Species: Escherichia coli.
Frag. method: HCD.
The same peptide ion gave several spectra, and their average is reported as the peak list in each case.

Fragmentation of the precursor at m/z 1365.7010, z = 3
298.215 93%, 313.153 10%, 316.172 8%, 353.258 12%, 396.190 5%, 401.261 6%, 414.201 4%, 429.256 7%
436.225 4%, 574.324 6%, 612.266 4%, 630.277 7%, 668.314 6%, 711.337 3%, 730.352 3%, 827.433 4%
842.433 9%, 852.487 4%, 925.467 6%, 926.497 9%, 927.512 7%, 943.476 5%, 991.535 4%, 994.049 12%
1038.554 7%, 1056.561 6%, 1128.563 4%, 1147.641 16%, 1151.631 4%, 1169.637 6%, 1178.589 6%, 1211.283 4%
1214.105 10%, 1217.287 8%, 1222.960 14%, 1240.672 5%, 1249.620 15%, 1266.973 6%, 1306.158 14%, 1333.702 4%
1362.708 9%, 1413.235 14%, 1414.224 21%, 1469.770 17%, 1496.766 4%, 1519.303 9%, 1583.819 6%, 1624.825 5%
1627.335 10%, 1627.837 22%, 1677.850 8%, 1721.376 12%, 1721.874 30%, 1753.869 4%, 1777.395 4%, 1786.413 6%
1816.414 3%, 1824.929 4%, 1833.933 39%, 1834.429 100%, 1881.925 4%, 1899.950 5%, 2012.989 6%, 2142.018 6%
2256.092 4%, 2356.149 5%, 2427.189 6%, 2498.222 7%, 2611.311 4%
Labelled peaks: {"298.215": "b3", "313.153": "int PQS", "316.172": "int ALM", "401.261": "a4", "414.201": "int PQST", "429.256": "b4", "436.225": "y4", "574.324": "y10(2+)", "630.277": "int PQSTSE", "668.314": "y6", "991.535": "y9", "1147.641": "y10", "1178.589": "y20(2+)", "1214.105": "y21(2+)", "1249.620": "y22(2+)", "1306.158": "y23(2+)", "1333.702": "y12", "1362.708": "y24(2+)", "1413.235": "y25(2+)", "1469.770": "y26(2+)", "1496.766": "y13", "1519.303": "y27(2+)", "1583.819": "y28(2+)", "1624.825": "y14", "1627.335": "y29(2+)", "1627.837": "y29(2+) M+1", "1677.850": "y30(2+)", "1721.376": "y31(2+)", "1721.874": "y31(2+) M+1", "1753.869": "y15", "1824.929": "y33-H2O(2+)", "1833.933": "y33(2+)", "1834.429": "y33(2+) M+1", "1881.925": "y16", "2012.989": "y17", "2142.018": "y18", "2356.149": "y20", "2427.189": "y21", "2498.222": "y22", "2611.311": "y23"}
Possible identities:
  IALMPQSTSEVLTLLAATLEMQEQYADRPIITMSMAK - very high, 99%
PTMs: none | Matched intensity: 75%